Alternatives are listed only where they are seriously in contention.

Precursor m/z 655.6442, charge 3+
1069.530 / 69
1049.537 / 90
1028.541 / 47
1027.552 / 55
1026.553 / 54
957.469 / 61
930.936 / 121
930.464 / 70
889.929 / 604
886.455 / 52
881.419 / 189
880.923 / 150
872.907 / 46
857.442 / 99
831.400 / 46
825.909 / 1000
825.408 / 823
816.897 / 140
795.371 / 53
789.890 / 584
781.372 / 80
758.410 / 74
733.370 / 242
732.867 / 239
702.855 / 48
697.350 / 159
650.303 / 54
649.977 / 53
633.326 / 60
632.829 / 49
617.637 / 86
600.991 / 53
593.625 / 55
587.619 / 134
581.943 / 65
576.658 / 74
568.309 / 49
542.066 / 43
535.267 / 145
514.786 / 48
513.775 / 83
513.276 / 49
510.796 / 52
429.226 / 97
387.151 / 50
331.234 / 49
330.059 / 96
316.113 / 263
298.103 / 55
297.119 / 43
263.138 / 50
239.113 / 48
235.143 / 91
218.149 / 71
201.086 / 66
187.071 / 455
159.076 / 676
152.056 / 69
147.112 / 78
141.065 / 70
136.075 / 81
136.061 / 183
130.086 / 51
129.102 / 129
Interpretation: DAEANAEEDRKFEELAK
How sure: 0.99
Modified residues: none; Calculated mass: 1963.9123 Da; Precursor mass error: -0.8 ppm; Share of listed intensity explained: 70%; Cleavages seen: 11 of 16; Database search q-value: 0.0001; Measured neutral mass: 1963.911 Da
Annotation: y1-H2O (129.10), y1-NH3 (130.09), y1 (147.11), a2 (159.08), b2 (187.07), int AE (201.09), y2 (218.15), b3-H2O (298.10), b3 (316.11), y3 (331.23), b4 (387.15), y8++ (510.80), y9++ (568.31), y15+++ (593.63), y10++ (632.83), y10++ isotope (633.33), y11++ (697.35), y12++ (732.87), y12++ isotope (733.37), y13-NH3++ (781.37), y13++ (789.89), y14-NH3++ (816.90), y14++ (825.41), y14++ isotope (825.91), y15-H2O++ (880.92), y15-NH3++ (881.42), y15++ (889.93)

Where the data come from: Protease: trypsin. Acquired on LTQ Orbitrap with HCD.